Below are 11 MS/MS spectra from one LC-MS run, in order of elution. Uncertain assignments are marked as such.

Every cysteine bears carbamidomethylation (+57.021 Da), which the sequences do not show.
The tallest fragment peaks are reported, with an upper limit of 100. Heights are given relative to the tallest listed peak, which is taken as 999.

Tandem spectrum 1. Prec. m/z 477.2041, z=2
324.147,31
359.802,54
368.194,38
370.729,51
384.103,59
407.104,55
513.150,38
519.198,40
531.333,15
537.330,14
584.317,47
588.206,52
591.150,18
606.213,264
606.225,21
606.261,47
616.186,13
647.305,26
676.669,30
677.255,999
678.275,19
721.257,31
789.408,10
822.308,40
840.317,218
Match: LYASY[+79.9663]EK
Confidence in the match: 85%
PTMs: phosphorylation on Y5
Formula: C41H61N8O16P
Source protein: Ribonucleoside-diphosphate reductase large subunit (RRM1, P23921)
Taxon: Homo sapiens
Precursor neutral mass: 952.394 Da
Fragment assignments: y4-18 (588.206) | y4 (606.213) | y5 (677.255) | y6-18 (822.308) | y6 (840.317)

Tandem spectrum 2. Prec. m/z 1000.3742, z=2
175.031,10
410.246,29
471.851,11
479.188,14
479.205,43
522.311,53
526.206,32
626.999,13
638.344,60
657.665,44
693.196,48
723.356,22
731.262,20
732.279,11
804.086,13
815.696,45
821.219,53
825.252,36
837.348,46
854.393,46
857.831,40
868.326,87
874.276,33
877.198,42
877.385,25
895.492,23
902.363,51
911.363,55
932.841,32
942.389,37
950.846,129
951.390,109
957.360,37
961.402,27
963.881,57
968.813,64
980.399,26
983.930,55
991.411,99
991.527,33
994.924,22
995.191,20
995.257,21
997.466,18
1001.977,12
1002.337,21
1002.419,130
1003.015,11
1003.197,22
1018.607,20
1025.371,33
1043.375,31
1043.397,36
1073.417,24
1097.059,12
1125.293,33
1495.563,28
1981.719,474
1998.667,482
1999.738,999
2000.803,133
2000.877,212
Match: EHPDPGS[+79.9663]KDPEEDY[+79.9663]PK
Confidence in the match: 60%
Precursor neutral mass: 1998.734 Da
Fragment assignments: b4 (479.188) | y5 (731.262) | parent-98^2 (951.390) | y7 (957.360) | b9-18 (1025.371) | b9 (1043.375) | b13-18 (1495.563) | parent (1999.738)

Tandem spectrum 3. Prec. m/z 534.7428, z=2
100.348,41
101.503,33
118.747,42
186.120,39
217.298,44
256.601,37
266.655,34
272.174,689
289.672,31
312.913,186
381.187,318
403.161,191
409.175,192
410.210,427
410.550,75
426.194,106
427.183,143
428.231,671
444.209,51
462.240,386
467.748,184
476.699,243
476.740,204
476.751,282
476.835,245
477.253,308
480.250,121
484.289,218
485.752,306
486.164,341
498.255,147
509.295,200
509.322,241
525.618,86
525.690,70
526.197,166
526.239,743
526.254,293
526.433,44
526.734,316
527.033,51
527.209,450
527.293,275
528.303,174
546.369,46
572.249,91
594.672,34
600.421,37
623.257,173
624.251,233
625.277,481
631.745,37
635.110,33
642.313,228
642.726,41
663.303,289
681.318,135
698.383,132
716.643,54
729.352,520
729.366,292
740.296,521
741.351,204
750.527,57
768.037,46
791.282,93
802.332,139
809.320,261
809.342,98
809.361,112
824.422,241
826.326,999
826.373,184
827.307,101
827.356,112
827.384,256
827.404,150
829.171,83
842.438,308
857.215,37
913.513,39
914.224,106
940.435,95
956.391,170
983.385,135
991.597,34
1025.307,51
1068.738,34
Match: QLSDVSS[+79.9663]PR
Confidence in the match: 90%
Next best: QLSDVS[+79.9663]SPR [5%]
Localization is not certain.
PTMs: phosphorylation on S7
Formula: C40H70N13O19P
Source protein: Ankycorbin (RAI14, Q9P0K7)
Taxon: Homo sapiens
Precursor neutral mass: 1067.471 Da
Fragment assignments under the best match: y2 (272.174) | b4-18 (426.194) | b4-17 (427.183) | y4-98 (428.231) | b4 (444.209) | parent-98^2 (485.752) | y4 (526.197) | b5-17 (526.254) | y5-98 (527.293) | y5 (625.277) | y6-98 (642.313) | y7-98 (729.352) | y6 (740.296) | y7-18 (809.320) | y8-98 (842.438)

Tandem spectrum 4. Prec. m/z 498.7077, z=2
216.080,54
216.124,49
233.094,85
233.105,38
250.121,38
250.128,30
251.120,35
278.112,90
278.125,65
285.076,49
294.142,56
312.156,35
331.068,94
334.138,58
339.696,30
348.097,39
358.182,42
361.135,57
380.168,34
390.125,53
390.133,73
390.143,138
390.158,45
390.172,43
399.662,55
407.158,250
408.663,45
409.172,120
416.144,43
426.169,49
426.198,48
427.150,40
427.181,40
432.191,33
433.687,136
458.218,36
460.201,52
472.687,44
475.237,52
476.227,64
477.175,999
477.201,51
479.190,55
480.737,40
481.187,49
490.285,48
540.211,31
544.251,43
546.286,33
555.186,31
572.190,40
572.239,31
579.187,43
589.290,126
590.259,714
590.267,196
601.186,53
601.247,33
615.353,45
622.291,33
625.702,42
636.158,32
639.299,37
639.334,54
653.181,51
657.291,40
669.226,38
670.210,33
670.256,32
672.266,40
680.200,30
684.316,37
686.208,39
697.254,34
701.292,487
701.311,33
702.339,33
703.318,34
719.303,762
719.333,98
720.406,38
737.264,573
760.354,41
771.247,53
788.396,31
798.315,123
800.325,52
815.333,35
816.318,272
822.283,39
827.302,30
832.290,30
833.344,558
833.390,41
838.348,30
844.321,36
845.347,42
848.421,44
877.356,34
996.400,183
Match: YNELSY[+79.9663]K
Confidence in the match: 99%
PTMs: phosphorylation on Y6
Formula: C42H62N9O17P
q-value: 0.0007
Source protein: COP9 signalosome complex subunit 4 (COPS4, Q9BT78)
Taxon: Homo sapiens
Precursor neutral mass: 995.401 Da
Fragment assignments: a2 (250.121) | b2 (278.112) | int SY[+79.9663] (331.068) | b3-17 (390.133) | y2 (390.143) | b3 (407.158) | y6-17^2 (408.663) | y3 (477.175) | y4 (590.259) | y5-18 (701.292) | y5 (719.303) | y6-18 (815.333) | y6-17 (816.318) | b6-18 (832.290) | y6 (833.344)

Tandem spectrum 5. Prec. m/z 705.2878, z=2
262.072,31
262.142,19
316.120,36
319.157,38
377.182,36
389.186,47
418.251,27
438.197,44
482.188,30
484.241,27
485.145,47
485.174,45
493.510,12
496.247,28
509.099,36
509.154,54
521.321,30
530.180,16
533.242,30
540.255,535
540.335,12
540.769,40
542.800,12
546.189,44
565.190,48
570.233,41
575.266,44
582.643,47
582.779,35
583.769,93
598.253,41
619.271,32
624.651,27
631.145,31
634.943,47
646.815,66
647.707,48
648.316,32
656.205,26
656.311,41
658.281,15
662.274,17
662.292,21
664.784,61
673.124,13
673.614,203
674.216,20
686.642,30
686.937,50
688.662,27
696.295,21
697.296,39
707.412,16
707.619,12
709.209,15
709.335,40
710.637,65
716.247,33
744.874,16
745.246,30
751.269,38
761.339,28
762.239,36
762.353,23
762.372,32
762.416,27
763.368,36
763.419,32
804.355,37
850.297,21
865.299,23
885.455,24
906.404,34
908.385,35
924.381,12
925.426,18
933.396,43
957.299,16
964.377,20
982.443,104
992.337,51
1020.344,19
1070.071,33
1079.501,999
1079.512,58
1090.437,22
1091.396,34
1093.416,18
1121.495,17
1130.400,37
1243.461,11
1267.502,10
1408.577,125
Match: Y[+79.9663]SPGYNTEVGDK
Confidence in the match: 90%
Next best: YS[+79.9663]PGYNTEVGDK [10%]
Localization is not certain.
PTMs: phosphorylation on Y1
Formula: C58H85N14O25P
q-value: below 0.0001
Source protein: NADH dehydrogenase [ubiquinone] 1 alpha subcomplex subunit 10, mitochondrial (NDUFA10, O95299)
Taxon: Homo sapiens
Precursor neutral mass: 1408.561 Da
Fragment assignments under the best match: y2 (262.142) | y3 (319.157) | b4 (485.145) | y10^2 (540.255) | y11-17^2 (575.266) | y11^2 (583.769) | y6 (648.316) | int PGYNTE (662.274) | b6 (762.239) | y7 (762.372) | y8-17 (908.385) | y8 (925.426) | y9 (982.443) | b8 (992.337) | y10 (1079.501) | b9 (1091.396) | b10-18 (1130.400)

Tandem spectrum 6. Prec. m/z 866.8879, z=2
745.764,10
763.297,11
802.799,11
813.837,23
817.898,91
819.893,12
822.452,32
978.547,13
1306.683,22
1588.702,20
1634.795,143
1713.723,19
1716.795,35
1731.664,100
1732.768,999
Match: SGS[+79.9663]DAGEARPPTPASPR
Confidence in the match: 50%
Next best: S[+79.9663]GSDAGEARPPTPASPR [35%]
Localization is not certain.
Source protein: Signal-induced proliferation-associated protein 1 (SIPA1, Q96FS4)
Taxon: Homo sapiens
Precursor neutral mass: 1731.761 Da
Fragment assignments under the best match: parent-98^2 (817.898) | y8 (822.452) | y9 (978.547) | y13 (1306.683) | y15 (1588.702) | parent (1732.768)

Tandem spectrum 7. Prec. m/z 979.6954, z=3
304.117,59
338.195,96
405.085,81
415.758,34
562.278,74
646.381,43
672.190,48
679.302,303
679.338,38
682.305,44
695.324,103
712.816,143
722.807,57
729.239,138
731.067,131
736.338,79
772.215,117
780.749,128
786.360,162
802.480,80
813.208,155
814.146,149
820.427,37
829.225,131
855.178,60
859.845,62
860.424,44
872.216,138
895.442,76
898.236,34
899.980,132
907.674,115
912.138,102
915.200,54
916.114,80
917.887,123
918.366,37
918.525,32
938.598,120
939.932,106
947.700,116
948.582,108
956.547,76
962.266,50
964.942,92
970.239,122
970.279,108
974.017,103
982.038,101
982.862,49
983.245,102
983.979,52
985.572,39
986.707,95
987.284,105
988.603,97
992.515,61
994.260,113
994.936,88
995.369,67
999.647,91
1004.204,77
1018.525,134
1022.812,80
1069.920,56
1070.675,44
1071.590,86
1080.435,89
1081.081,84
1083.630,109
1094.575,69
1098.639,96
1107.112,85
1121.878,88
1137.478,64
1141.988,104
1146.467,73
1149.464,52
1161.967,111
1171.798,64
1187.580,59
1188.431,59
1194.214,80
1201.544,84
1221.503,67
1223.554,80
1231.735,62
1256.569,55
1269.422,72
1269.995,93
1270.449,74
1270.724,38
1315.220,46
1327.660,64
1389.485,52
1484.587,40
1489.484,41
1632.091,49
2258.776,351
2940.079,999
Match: DTSENADGQSDENKDDY[+79.9663]T[+79.9663]IPDEYR
Confidence in the match: 45%
Next best: DTSENADGQS[+79.9663]DENKDDY[+79.9663]TIPDEYR [5%]
Localization is not certain.
Precursor neutral mass: 2936.064 Da
Fragment assignments under the best match: b3 (304.117) | y5 (679.302) | parent-17^3 (974.017) | b19 (2258.776)

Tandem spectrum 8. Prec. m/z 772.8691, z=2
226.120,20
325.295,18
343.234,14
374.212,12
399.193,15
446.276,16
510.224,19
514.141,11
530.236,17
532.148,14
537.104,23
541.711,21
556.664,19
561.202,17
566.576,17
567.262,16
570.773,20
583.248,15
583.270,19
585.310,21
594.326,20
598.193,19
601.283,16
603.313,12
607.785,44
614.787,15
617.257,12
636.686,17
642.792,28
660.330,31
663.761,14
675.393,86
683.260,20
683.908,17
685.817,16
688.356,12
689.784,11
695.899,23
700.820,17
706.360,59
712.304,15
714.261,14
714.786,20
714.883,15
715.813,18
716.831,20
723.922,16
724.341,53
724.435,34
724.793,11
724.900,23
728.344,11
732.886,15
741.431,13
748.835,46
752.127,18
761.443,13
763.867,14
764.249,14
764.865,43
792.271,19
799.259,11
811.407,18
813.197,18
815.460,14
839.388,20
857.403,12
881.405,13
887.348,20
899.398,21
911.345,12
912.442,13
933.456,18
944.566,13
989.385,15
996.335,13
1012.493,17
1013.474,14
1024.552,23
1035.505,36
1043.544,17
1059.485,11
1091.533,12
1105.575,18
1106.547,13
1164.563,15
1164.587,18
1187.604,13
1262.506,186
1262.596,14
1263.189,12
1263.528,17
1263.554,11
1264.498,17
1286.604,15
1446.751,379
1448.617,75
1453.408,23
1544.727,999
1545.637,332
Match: FIGS[+79.9663]PRTPVS[+79.9663]PVK
Confidence in the match: 60%
Next best: FIGSPRT[+79.9663]PVS[+79.9663]PVK [30%]
Localization is not certain.
Source protein: Ribosomal protein S6 kinase beta-1 (RPS6KB1, P23443)
Taxon: Homo sapiens
Precursor neutral mass: 1543.724 Da
Fragment assignments under the best match: y3 (343.234) | y4 (510.224) | b11-98^2 (601.283) | y11^2 (642.792) | y6-18 (688.356) | y6 (706.360) | parent-18^2 (763.867) | b7 (839.388) | b9 (1035.505) | y9-17 (1043.544) | parent (1544.727)

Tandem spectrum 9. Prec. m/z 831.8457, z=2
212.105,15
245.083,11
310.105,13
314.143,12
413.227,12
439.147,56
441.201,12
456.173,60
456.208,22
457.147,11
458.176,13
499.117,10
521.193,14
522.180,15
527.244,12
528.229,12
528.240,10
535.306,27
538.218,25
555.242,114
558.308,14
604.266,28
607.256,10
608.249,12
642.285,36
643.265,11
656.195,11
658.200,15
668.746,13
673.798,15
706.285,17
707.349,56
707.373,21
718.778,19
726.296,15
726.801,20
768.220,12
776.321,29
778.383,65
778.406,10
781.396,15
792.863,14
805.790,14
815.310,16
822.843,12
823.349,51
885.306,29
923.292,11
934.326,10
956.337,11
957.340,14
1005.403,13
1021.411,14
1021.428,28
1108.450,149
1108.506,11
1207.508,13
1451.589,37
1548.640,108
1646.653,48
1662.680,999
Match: NPDEVSY[+79.9663]AGDNFVR
Confidence in the match: 99%
PTMs: phosphorylation on Y7
Formula: C68H100N19O28P
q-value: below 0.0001
Source protein: Pre-mRNA-splicing factor SLU7 (SLU7, O95391)
Taxon: Homo sapiens
Precursor neutral mass: 1661.677 Da
Fragment assignments: b2 (212.105) | b3-17 (310.105) | b4-17 (439.147) | int PDEV (441.201) | b4 (456.173) | a5 (527.244) | int PDEVS (528.229) | y4 (535.306) | b5-17 (538.218) | b5 (555.242) | y10^2 (604.266) | b6 (642.285) | y6 (707.349) | y12^2 (726.296) | y12^2 M+1 (726.801) | y7 (778.383) | parent-18^2 (822.843) | b7 (885.306) | b8 (956.337) | y8 (1021.411) | y9 (1108.450) | y10 (1207.508) | y12 (1451.589) | y13 (1548.640) | parent (1662.680)

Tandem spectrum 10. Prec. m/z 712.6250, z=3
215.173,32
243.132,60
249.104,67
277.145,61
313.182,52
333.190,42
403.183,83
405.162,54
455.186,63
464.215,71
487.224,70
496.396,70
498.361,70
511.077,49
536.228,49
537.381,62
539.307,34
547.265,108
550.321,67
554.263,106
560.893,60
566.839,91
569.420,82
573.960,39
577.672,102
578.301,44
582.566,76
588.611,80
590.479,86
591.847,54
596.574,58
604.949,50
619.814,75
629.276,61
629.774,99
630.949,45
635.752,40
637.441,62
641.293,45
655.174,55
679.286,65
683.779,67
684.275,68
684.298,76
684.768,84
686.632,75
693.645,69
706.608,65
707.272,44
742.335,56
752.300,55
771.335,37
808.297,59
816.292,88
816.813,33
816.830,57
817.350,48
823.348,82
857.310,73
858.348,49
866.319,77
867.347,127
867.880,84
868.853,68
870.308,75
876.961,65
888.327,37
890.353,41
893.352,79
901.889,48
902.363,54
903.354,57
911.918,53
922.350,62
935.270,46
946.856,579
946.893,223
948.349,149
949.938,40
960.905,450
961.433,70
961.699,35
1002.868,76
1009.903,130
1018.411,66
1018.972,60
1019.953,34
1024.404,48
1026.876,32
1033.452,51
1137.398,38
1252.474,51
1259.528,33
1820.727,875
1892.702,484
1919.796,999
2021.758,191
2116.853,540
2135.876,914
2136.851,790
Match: TDVSTEHPPFY[+79.9663]Y[+79.9663]NIHR
Confidence in the match: 90%
PTMs: phosphorylation on Y11 and phosphorylation on Y12
Formula: C90H128N24O33P2
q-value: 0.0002
Source protein: tRNA (guanine(27)-N(2))-dimethyltransferase (TRMT1L, Q7Z2T5)
Taxon: Homo sapiens
Precursor neutral mass: 2134.853 Da
Fragment assignments: b4 (403.183) | y4 (539.307) | y9^2 (683.779) | y9^2 M+1 (684.275) | y10^2 (752.300) | y11-17^2 (808.297) | y11^2 (816.830) | y12-18^2 (858.348) | y12^2 (867.347) | y13-17^2 (902.363) | y8-17 (1252.474) | y13 (1820.727) | y14 (1919.796) | parent (2135.876)

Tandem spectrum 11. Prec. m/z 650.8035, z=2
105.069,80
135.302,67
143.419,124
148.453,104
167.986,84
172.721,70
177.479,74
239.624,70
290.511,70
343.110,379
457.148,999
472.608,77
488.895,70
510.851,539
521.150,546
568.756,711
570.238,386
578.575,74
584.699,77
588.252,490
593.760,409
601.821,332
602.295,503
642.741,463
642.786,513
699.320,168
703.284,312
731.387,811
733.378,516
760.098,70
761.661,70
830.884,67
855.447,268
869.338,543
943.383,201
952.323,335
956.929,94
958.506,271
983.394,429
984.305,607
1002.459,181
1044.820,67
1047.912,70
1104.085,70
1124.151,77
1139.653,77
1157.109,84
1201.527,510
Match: VY[+79.9663]NIEFNPPK
Confidence in the match: 90%
PTMs: phosphorylation on Y2
Formula: C58H86N13O19P
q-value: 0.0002
Source protein: GTP:AMP phosphotransferase AK3, mitochondrial (AK3, Q9UIJ7)
Taxon: Homo sapiens
Precursor neutral mass: 1299.592 Da
Fragment assignments: b2 (343.110) | b3 (457.148) | b4 (570.238) | parent-98^2 (601.821) | y6 (731.387) | b7-17 (943.383) | y8 (958.506) | y9 (1201.527)

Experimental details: Biological source: Homo sapiens. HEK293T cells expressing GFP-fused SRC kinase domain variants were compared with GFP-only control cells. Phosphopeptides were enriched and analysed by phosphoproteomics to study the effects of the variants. Sample conditions: strain: HEK293T; material: cell lysate; extract: TiO2 phosphopeptide enrichment. The digest was prepared with trypsin.